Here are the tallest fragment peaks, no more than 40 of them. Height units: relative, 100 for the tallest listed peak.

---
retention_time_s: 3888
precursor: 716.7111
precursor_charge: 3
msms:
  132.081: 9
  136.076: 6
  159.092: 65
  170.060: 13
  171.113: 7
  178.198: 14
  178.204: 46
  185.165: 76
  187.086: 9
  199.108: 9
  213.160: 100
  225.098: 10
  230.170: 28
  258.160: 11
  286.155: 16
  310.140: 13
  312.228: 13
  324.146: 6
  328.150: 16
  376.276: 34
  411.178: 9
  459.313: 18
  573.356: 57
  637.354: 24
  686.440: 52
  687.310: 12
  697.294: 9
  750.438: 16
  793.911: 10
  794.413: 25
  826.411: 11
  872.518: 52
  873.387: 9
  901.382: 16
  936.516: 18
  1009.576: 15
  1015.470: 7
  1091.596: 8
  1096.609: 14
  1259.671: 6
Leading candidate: VLVWPTEYSHWINM[Oxidation]K[TMT6plex]
Estimated confidence: 80%
Runners-up: none found
Observed mass: 2147.111 Da
Fragment assignments:
136.076: immonium Y
159.092: immonium W
185.165: a2
213.160: b2
230.170: whole tag
310.140: internal PTE-H2O
312.228: b3
328.150: internal PTE
376.276: y1
411.178: internal SHW
459.313: y2-CH4SO
573.356: y3-CH4SO
637.354: y3
686.440: y4-CH4SO
750.438: y4
872.518: y5-CH4SO
936.516: y5
1009.576: y6-CH4SO
1096.609: y7-CH4SO
1259.671: y8-CH4SO

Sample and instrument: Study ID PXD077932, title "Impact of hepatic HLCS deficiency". The analysed material came from Mus musculus. Sample conditions: run type: fraction series; material: liver; genotype: Hlcs floxed; time: 24 h fasted; tmt mix: eGFP-injected control and iCre-injected Hlcs liver knockout; fraction: 11. The digest was prepared with trypsin. MS/MS on Orbitrap Fusion Lumos, fragmentation by HCD.